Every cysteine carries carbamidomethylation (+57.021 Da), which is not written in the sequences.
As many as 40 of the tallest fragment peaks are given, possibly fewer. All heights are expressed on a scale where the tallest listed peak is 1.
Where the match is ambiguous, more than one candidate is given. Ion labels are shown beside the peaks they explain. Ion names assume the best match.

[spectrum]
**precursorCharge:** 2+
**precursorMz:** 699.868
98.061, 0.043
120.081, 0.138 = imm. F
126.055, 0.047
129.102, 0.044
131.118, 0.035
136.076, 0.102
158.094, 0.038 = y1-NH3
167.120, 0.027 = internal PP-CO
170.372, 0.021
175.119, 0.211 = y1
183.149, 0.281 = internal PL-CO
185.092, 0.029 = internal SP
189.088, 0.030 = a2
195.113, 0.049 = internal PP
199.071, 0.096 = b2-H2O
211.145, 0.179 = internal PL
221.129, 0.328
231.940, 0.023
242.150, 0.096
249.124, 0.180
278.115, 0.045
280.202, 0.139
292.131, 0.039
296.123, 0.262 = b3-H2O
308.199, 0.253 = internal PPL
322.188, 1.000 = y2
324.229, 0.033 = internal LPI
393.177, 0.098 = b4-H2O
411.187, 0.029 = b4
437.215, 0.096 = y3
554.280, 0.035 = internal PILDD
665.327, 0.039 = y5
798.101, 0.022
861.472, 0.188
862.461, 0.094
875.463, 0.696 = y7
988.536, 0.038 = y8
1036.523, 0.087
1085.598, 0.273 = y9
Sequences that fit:
1) ESPPLPILDDFR	0.99
Modified residues: none
Chemical formula: C64H99N15O20
Calculated monoisotopic mass: 1397.7191 Da

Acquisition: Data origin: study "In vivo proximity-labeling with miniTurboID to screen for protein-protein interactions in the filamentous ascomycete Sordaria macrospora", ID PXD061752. The sample is from Sordaria macrospora. Mycelium grown 3 days in BMM, biotin pulse; lysis, Strep-Tactin affinity capture of biotinylated proteins, SDS-PAGE, in-gel trypsin digestion, C18 StageTips; nanoLC C18 on Q Exactive HF, data-dependent top10 HCD; MaxQuant LFQ. The sample: material: mycelium, biotin affinity-enriched proteins; medium: Biomalt maize medium. Enzyme used for proteolysis: trypsin. Spectrometer: Q Exactive HF. Where isotope peaks gave a fragment's charge, it was converted to its singly charged m/z.